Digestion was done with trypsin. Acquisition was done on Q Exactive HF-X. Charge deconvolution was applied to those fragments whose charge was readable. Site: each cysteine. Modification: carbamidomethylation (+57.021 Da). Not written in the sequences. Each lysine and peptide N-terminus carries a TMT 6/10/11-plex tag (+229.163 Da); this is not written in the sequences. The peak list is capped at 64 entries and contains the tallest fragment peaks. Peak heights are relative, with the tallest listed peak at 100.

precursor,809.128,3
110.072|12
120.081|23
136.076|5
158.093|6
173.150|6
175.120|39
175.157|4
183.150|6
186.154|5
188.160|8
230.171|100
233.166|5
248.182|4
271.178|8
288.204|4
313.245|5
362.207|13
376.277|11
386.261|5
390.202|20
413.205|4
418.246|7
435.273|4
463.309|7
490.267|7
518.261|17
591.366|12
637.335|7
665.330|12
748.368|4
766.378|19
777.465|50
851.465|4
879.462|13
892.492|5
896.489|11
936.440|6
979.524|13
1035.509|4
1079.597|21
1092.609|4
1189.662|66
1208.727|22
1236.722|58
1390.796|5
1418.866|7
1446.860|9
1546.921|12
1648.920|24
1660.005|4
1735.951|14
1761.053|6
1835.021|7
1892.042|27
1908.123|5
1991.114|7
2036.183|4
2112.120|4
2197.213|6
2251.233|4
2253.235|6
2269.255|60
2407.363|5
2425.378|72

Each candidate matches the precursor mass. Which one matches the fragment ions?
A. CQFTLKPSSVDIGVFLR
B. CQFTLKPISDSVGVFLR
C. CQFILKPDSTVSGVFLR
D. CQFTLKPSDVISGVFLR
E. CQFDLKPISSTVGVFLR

Candidate B: CQFTLKPISDSVGVFLR. Per candidate, the matched b and y ions number 21 for A, 27 for B, 16 for C, 21 for D and 15 for E.

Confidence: confident
Annotation: 120.081 Imm-F | 158.093 y1-NH3 | 175.120 y1 | 230.171 whole tag | 271.178 y2-NH3 | 288.204 y2 | 362.207 a1 | 390.202 b1 | 413.205 int. PISD | 418.246 y3-NH3 | 435.273 y3 | 490.267 y9^2 | 518.261 b2 | 591.366 y5 | 637.335 a3 | 665.330 b3 | 748.368 b4-H2O | 766.378 b4 | 777.465 y7 | 851.465 a5 | 879.462 b5 | 892.492 y8 | 979.524 y9 | 1092.609 y10 | 1189.662 y11 | 1208.727 a6 | 1236.722 b6 | 1418.866 a8 | 1446.860 b8 | 1546.921 y12 | 1648.920 b10 | 1660.005 y13 | 1735.951 b11 | 1761.053 y14 | 1835.021 b12 | 1892.042 b13 | 1908.123 y15 | 1991.114 b14 | 2036.183 y16 | 2425.378 precursor